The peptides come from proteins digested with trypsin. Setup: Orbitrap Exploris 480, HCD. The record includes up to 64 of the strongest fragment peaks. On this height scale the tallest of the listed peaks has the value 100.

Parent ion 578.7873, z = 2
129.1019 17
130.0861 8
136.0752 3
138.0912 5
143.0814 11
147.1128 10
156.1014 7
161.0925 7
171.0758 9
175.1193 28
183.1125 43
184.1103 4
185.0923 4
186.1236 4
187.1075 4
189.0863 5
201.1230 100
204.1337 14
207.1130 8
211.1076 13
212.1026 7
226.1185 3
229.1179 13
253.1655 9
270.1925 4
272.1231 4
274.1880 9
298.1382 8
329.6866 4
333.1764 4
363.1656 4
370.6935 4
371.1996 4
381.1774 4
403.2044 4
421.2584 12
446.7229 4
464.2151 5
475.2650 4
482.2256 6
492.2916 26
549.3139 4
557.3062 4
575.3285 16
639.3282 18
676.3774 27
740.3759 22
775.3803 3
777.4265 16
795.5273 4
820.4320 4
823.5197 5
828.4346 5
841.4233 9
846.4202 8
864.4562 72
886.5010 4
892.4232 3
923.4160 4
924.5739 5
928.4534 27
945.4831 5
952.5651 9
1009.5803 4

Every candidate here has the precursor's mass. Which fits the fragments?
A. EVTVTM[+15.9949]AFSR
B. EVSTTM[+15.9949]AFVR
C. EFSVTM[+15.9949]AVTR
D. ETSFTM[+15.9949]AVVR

B fits best. Matching the b and y ions to the spectrum gives 3 for A, 10 for B, 1 for C and 2 for D.

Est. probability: 99%
Fragment matches: 161.0925 internal ST-CO, 171.0758 internal ST-H2O, 175.1193 y1, 187.1075 internal VS, 189.0863 internal ST, 201.1230 a2, 211.1076 b2-H2O, 229.1179 b2, 274.1880 y2, 298.1382 b3-H2O, 370.6935 y6^2, 421.2584 y3, 475.2650 y4-NH3, 492.2916 y4, 575.3285 y5-CH4SO, 639.3282 y5, 676.3774 y6-CH4SO, 740.3759 y6, 777.4265 y7-CH4SO, 841.4233 y7, 864.4562 y8-CH4SO, 928.4534 y8